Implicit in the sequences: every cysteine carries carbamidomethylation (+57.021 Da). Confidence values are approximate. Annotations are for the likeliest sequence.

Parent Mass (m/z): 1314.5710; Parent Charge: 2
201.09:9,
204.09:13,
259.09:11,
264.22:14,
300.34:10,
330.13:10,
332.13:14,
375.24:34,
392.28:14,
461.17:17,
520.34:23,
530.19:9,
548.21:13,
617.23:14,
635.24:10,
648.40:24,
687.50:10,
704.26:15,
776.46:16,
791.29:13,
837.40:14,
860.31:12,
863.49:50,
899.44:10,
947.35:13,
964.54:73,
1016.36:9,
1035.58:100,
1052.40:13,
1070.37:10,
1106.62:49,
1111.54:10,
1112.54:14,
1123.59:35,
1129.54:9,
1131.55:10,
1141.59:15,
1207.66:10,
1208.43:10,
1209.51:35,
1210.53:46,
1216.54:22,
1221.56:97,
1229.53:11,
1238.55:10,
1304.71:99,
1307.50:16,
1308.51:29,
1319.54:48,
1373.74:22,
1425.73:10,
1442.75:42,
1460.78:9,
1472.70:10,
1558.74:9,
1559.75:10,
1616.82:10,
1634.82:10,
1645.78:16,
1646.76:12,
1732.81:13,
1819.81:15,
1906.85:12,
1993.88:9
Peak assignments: y2+ +LK[Label:2H(4)] 264.22; y3+ +Q 392.28; y4+ +Q 520.34; y5+ +Q 648.40; y6+ +Q 776.46; y7+ +S 863.49; y8+ +T 964.54; y9+ +A 1035.58; y10+ +A 1106.62; y11+ +T 1207.66; y12+ +P 1304.71; y14+ +SS[Phospho] 1558.74; y15+ +S 1645.78; y16+ +S 1732.81; y18+ +SS 1906.85; y19+ +S 1993.88; b3+ +MAE 332.13; b4+ +E 461.17; b5+ +S 548.21; b6+ +S 635.24; y13-H3PO4+ 1373.74; y14-H3PO4+ 1460.78; y16-H3PO4+ 1634.82; b5-H2O+ 530.19; b6-H2O+ 617.23; b7-H2O+ 704.26; b8-H2O+ 791.29; b11-H2O+ 1052.40; internal AE 201.09; internal EE 259.09; internal AEE 330.13; y14+ isotope 1559.75
Sequences that fit:
1. MAEESSSSSSSSS[Phospho]PTAATSQQQQLK[Label:2H(4)] - 0.95
Modified residues: phosphorylation on S13 and a SILAC label on K25
Protein's organism: Homo sapiens

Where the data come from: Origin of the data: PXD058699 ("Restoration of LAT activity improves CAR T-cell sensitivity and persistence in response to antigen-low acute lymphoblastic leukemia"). Sample organism: Homo sapiens. Experimental condition: strain: Jurkat (CD22BBz CAR clone) co-incubated with NALM6; material: cells; time: 15 min co-incubation; extract: phosphopeptides (TiO2 and Fe-NTA enrichment); fraction: high pH fraction 6. Peptides were produced with trypsin as the protease. The instrument was Q Exactive HF-X, and the fragmentation method was HCD.